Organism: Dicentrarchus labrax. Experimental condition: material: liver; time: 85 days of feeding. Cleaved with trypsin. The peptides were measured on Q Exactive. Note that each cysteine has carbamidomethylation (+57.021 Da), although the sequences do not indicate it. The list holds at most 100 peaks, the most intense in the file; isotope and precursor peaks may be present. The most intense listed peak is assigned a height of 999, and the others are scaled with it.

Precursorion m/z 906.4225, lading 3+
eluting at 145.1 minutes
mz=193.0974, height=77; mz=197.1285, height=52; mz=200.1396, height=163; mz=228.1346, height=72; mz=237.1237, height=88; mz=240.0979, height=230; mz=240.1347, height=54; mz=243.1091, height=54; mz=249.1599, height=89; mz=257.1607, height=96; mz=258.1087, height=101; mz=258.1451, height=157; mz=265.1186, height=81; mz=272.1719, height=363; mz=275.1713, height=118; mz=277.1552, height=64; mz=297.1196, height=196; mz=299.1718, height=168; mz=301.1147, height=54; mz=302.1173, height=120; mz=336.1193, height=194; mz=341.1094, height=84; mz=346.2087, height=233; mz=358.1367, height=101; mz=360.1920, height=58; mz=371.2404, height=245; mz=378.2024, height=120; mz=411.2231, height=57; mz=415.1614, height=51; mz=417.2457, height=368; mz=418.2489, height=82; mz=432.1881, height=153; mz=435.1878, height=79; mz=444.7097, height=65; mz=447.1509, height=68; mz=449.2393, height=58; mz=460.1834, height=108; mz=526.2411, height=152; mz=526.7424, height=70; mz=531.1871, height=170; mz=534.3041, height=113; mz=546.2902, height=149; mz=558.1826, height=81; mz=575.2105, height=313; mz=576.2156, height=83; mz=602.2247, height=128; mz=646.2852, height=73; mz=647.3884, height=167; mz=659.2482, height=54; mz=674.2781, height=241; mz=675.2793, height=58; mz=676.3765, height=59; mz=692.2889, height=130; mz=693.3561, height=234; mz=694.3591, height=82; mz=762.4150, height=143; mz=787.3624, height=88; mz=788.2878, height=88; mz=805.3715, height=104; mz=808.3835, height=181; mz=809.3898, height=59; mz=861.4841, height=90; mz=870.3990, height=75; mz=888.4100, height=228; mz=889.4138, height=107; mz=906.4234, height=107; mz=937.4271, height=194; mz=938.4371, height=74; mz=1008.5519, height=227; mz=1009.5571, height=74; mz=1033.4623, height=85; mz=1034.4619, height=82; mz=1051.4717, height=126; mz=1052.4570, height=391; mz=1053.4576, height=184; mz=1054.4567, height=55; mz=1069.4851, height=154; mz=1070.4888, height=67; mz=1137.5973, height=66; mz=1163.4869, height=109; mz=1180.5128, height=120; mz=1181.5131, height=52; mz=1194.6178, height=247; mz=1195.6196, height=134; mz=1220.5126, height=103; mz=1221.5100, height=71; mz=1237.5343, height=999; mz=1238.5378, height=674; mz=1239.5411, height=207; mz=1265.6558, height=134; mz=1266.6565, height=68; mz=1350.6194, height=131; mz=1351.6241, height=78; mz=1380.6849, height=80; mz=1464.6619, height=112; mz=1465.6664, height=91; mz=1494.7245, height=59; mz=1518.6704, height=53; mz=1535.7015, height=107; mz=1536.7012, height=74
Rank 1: EQGYDVITYLANIGQDEDFEAAQK
Certainty: confident, 99%
PTMs: none | Elemental formula: C119H177N29O44 | Calculated mass: 2716.2504 Da | Error: -1.7 ppm | Cleavages seen: 17 of 23 | Residues whose order the peaks leave open: E1-Q2, G3-V6, T8-Y9, Q23-K24
What each peak is: y(11) at 1237.5343; y(11)+i at 1238.5378; y(9) at 1052.4570; y(4) at 417.2457; b(5)-H2O at 575.2105; b(6)-H2O at 674.2781; y(6) at 693.3561; y(3) at 346.2087; b(2)-H2O at 240.0979; b(8)-H2O at 888.4100; y(11)+2i at 1239.5411; b(3)-H2O at 297.1196; int. GYD at 336.1193; y(8) at 937.4271; y(9)+i at 1053.4576; y(7) at 808.3835; int. LAN at 299.1718; int. NI-CO at 200.1396; y(2)-NH3 at 258.1451; b(9) at 1069.4851; y(5) at 546.2902; y(12) at 1350.6194; b(6) at 692.2889; b(9)-H2O at 1051.4717; int. ITY at 378.2024; y(10) at 1180.5128; y(2) at 275.1713; y(13) at 1464.6619; y(10)-NH3 at 1163.4869; b(4)-H2O at 460.1834; b(8)-H2O+i at 889.4138; prec^3 at 906.4234; y(14) at 1535.7015; b(7) at 805.3715; y(11)-NH3 at 1220.5126; b(2) at 258.1087; y(2)-H2O at 257.1607; y(13)+i at 1465.6664; int. YL-CO at 249.1599; b(7)-H2O at 787.3624; int. TY-CO at 237.1237; b(5)-H2O+i at 576.2156; y(4)+i at 418.2489; y(6)+i at 694.3591; int. TY at 265.1186; int. GYDV at 435.1878; y(12)+i at 1351.6241; y(14)+i at 1536.7012; y(8)+i at 938.4371; int. NI at 228.1346; y(11)-NH3+i at 1221.5100; b(9)+i at 1070.4888; int. YL at 277.1552; y(7)+i at 809.3898; int. TYLA at 449.2393; b(6)-H2O+i at 675.2793; int. ITY-H2O at 360.1920; y(9)+2i at 1054.4567; int. GQD at 301.1147; y(14)-NH3 at 1518.6704; y(10)+i at 1181.5131